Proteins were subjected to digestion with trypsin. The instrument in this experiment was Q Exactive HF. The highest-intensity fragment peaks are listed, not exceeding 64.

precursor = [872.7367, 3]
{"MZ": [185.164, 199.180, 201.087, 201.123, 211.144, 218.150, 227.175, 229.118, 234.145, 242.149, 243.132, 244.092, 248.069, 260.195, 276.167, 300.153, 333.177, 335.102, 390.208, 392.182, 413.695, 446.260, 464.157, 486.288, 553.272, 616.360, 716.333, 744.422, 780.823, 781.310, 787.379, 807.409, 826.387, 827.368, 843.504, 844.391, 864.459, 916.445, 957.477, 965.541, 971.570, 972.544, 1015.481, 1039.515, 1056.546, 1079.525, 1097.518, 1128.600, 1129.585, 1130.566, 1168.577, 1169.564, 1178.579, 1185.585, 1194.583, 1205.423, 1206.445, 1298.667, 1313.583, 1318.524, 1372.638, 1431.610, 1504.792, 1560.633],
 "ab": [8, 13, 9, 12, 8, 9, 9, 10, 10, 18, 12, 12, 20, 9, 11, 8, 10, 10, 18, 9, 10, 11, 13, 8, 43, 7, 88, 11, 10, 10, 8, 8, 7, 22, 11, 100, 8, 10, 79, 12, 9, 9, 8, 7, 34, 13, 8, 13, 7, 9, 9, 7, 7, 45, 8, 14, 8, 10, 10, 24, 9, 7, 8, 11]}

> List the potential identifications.
#1 SC(cam)SFYDSKDDLLEVLQYYNTR: 0.99

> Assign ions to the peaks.
| m/z | ion |
|---|---|
| 199.18 | int(LL-CO) |
| 201.12 | int(DL-CO) |
| 227.18 | int(LL) |
| 229.12 | int(DL) |
| 242.15 | int(LQ) |
| 243.13 | int(LE) |
| 248.07 | b2 |
| 276.17 | y2 |
| 335.10 | b3 |
| 390.21 | y3 |
| 413.70 | y6-H2O^2+ |
| 464.16 | b4-H2O |
| 553.27 | y4 |
| 716.33 | y5 |
| 780.82 | b13^2+ |
| 826.39 | y6-H2O |
| 827.37 | y6-NH3 |
| 844.39 | y6 |
| 957.48 | y7 |
| 1039.52 | y8-NH3 |
| 1056.55 | y8 |
| 1185.59 | y9 |
| 1205.42 | b10 |
| 1298.67 | y10 |
| 1318.52 | b11 |
| 1431.61 | b12 |
| 1560.63 | b13 |

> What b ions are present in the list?
b2, b3, b10, b11, b12 and b13.

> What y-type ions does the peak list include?
y2, y3, y4, y5, y6, y7, y8, y9 and y10.